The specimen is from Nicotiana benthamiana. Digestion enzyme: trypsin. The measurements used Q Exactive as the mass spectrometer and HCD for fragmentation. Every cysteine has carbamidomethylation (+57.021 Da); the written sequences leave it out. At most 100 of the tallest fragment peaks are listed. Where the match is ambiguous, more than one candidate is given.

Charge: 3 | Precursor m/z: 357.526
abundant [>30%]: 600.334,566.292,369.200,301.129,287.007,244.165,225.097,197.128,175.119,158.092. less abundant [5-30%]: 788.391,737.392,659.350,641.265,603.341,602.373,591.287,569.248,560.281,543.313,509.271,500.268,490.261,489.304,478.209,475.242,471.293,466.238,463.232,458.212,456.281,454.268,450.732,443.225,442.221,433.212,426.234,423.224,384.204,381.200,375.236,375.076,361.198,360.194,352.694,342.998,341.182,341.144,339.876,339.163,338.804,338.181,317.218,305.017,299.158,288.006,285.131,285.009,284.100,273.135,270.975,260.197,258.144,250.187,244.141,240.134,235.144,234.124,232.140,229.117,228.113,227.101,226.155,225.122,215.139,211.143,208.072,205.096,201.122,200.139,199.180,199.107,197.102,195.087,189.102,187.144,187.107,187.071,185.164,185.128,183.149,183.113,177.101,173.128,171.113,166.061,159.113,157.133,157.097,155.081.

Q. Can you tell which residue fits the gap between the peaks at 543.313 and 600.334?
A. With a residue mass of 57.021, glycine (G) matches the gap of 57.021.

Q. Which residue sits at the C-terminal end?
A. Lysine (K)

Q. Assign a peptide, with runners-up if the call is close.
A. AVYHGPEGLK
Probability: 99%
Alternative assignments: none close

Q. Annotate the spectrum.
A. 600.334 y6 | 369.200 y7^2 | 450.732 y8^2 | 737.392 y7 | 317.218 y3 | 260.197 y2 | 159.113 y3^2 | 171.113 b2 | 543.313 y5 | 360.194 y7-18^2 | 442.221 y8-17^2 | 500.268 y9^2 | 341.144 internal-GPEG

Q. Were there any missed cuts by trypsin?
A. The peptide contains none.

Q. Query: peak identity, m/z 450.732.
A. Assignment for m/z 450.732: y8^2, i.e. the last 8 residues (YHGPEGLK), charge 2+.

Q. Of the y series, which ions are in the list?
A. y2, y3, y5, y6, y7, y8 and y9.

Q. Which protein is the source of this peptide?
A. Glycine cleavage system P protein (LOC104243601, A0A1U7YE93, Nicotiana sylvestris), residues 423 to 432; it is shared, with other genes numbering 2.